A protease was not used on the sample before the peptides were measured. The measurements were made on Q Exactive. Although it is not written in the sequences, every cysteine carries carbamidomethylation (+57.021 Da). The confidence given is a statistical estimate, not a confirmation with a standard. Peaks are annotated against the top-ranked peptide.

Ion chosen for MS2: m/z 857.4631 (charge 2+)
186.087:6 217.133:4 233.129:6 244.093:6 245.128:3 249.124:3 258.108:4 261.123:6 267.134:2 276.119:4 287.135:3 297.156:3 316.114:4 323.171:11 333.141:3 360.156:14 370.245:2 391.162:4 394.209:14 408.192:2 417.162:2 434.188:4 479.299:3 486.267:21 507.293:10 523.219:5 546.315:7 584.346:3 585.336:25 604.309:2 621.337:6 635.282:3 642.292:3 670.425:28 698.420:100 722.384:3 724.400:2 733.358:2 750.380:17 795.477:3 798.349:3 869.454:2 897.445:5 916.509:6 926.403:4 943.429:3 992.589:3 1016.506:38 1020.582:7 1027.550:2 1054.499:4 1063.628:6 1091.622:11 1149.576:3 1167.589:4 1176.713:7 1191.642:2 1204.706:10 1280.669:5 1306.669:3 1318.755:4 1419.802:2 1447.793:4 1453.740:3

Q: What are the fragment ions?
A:
  244.093 internal NE
  249.124 y2-H2O+
  267.134 y2+
  297.156 internal PQA
  323.171 internal PPQ
  391.162 internal NEF
  394.209 internal PPQA
  486.267 b4+
  507.293 internal PPQAI
  546.315 b10++
  585.336 b5+
  621.337 internal PPQAIN
  670.425 a6+
  698.420 b6+
  724.400 b13++
  795.477 b7+
  992.589 a9+
  1016.506 y9+
  1020.582 b9+
  1063.628 a10+
  1091.622 b10+
  1176.713 a11+
  1204.706 b11+
  1318.755 b12+
  1419.802 a13+
  1447.793 b13+

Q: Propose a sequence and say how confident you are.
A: RITDVIPPQAINEFT (prob. 0.99)

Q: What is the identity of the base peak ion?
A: Peak at m/z 698.420, assigned b6+: the first 6 residues (RITDVI), charge 1+.